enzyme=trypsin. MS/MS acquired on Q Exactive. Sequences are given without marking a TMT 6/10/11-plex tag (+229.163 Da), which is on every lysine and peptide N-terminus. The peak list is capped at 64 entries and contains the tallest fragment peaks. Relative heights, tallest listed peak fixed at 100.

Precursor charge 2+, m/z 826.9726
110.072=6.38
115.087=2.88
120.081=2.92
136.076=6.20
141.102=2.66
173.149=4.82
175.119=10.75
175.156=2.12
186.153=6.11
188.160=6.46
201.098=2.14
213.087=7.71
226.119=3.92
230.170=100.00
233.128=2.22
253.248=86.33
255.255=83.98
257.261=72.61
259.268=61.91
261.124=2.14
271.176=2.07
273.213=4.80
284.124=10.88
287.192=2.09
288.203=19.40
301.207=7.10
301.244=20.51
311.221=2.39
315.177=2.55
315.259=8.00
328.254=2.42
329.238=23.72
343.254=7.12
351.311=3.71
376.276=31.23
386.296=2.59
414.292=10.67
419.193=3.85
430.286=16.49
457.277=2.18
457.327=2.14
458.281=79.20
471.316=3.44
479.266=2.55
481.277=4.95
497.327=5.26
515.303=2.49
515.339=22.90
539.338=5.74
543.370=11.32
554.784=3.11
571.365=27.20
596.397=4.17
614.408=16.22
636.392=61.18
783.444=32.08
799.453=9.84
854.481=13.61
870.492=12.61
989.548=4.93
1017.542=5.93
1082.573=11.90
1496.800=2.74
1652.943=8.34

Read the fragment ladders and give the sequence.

The precursor sits at m/z 826.9726 with charge 2+, so the neutral mass is 1651.931 Da.

Take water plus a proton (19.018) as the start and read the y series from the C-terminus:
y1 376.276: +357.258 = K(+229.16)
y2 539.338: +163.062 = Y
y3 636.392: +97.054 = P
y4 799.453: +163.061 = Y
y5 870.492: +71.039 = A
y7 1082.573: +212.081 = a gap that fits D + P (order open)
MH+ exceeds the last y ion by 570.36, corresponding to a stretch of undetermined residues

b series, read from the N-terminus, starting from a proton (1.007):
b1 329.238: +328.231 = V with the terminal +229.16
b2 458.281: +129.043 = E
b3 571.365: +113.084 = L/I
b5 783.444: +212.079 = a gap that fits D + P (order open)
b6 854.481: +71.037 = A
b7 1017.542: +163.061 = Y
Taking water and the last b ion from MH+ leaves 617.39 = a stretch of undetermined residues

Reading, N- to C-terminus: VEL(212.079 Da)AYPYK (unresolved stretches are given as masses). I and L are not distinguished.

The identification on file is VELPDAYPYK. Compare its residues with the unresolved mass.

Gap 212.079 -> PD (212.080)
The peptide's calculated mass is 1651.923 Da.

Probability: 99%
Peak labels:
136.076,imm Y
230.170,intact tag
284.124,int(PDA)
301.244,a1
329.238,b1
376.276,y1
430.286,a2
458.281,b2
539.338,y2
543.370,a3
571.365,b3
636.392,y3
783.444,b5
799.453,y4
854.481,b6
870.492,y5
989.548,a7
1017.542,b7
1082.573,y7